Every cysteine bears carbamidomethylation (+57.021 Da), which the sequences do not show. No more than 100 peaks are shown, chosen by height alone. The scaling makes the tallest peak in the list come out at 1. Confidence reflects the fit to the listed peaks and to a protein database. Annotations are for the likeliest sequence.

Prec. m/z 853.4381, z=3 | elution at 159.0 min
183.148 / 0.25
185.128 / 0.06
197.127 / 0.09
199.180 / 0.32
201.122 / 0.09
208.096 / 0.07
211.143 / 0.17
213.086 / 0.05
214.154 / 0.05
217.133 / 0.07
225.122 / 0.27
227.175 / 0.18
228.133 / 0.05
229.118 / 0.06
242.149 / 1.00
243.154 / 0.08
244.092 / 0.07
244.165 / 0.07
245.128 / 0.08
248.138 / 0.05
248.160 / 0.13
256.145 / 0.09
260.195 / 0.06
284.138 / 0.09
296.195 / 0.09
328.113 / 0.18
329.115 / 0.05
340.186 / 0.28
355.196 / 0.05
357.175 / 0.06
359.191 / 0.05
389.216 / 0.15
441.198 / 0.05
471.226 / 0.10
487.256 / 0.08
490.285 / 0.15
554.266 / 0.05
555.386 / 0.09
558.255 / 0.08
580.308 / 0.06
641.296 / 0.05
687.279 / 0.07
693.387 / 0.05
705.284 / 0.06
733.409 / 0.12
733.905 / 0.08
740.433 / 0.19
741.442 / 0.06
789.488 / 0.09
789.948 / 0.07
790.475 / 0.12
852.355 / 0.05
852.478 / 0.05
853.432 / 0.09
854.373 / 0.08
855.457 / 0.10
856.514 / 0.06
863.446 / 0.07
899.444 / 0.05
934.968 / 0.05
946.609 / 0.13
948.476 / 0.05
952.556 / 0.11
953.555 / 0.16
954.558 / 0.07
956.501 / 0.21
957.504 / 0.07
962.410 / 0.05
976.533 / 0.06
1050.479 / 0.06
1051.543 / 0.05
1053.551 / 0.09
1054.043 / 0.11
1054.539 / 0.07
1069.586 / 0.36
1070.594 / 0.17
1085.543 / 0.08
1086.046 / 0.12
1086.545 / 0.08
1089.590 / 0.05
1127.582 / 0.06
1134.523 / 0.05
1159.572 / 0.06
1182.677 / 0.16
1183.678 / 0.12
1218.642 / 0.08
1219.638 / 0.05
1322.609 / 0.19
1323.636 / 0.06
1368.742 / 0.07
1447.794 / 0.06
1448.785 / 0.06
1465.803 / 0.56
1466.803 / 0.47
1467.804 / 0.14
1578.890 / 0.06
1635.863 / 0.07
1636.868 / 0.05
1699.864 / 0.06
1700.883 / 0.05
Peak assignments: 248.160 y2 | 490.285 y4 | 740.433 y6 | 855.457 y7 | 956.501 y8 | 1069.586 y9 | 1182.677 y10 | 1368.742 y11 | 1465.803 y12 | 733.409 y12^2 | 1699.864 y14 | 1085.543 y18^2 | 242.149 b2 | 389.216 b3 | 359.191 y3-H2O | 1447.794 y12-H2O | 1448.785 y12-NH3 | 1635.863 y14-CH4SO | 1053.551 y18-CH4SO^2 | 225.122 b2-NH3 | 214.154 a2 | 853.432 p^3 | 340.186 internal PIE | 471.226 internal PIEM | 487.256 internal FPIE | 558.255 internal PIEMS | 243.154 b2 13C | 733.905 y12^2 13C | 741.442 y6 13C | 957.504 y8 13C | 1070.594 y9 13C | 1086.046 y18^2 13C | 1086.545 y18^2 13C2 | 1183.678 y10 13C | 1466.803 y12 13C | 1467.804 y12 13C2 | 1636.868 y14-CH4SO 13C
ID: IQFPIEMSM(+15.99)PWILTDHILETK (0.80); alternatively IQFPIEM(+15.99)SMPWILTDHILETK (0.15)
The doubt is over which residue is modified.

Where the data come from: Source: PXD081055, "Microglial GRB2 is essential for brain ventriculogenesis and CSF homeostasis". In terms of species, the sample is from Mus musculus. Recorded for this sample: material: whole brain; genotype: wild type (Grb2 fl/fl control). Protease used: trypsin. Instrument used: Q Exactive Plus. Fragmentation used: HCD.